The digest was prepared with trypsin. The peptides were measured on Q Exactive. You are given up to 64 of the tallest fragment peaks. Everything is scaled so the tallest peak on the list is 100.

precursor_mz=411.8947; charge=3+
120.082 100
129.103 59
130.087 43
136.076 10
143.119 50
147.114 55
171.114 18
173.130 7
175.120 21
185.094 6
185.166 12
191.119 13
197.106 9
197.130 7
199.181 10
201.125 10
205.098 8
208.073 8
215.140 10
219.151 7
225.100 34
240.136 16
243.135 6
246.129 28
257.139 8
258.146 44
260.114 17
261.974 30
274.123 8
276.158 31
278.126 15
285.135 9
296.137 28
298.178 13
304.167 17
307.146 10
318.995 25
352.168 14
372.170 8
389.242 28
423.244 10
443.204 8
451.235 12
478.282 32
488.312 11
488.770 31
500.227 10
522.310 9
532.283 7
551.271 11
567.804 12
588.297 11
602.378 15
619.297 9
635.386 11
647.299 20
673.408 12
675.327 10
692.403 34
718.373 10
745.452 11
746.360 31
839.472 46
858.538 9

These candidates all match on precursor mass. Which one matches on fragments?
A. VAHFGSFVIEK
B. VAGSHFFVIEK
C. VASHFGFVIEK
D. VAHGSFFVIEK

Select C (VASHFGFVIEK). How many b and y ions does each candidate match? 9 for A, 9 for B, 13 for C and 9 for D.

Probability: 0.99
What each peak is: 147.114 [y1], 276.158 [y2], 389.242 [y3], 488.312 [y4], 635.386 [y5], 692.403 [y6], 839.472 [y7], 488.770 [y8++], 532.283 [y9++], 567.804 [y10++], 171.114 [b2], 258.146 [b3], 746.360 [b7], 129.103 [y1-H2O], 130.087 [y1-NH3], 240.136 [b3-H2O], 143.119 [a2], 718.373 [a7], 197.106 [internal SH-CO], 205.098 [internal FG], 215.140 [internal IE-CO], 225.100 [internal SH], 243.135 [internal IE], 257.139 [internal HF-CO], 278.126 [internal ASH-H2O], 285.135 [internal HF], 296.137 [internal ASH], 304.167 [internal GFV], 352.168 [internal FGF], 372.170 [internal SHF], 443.204 [internal ASHF], 451.235 [internal FGFV], 120.082 [imm F]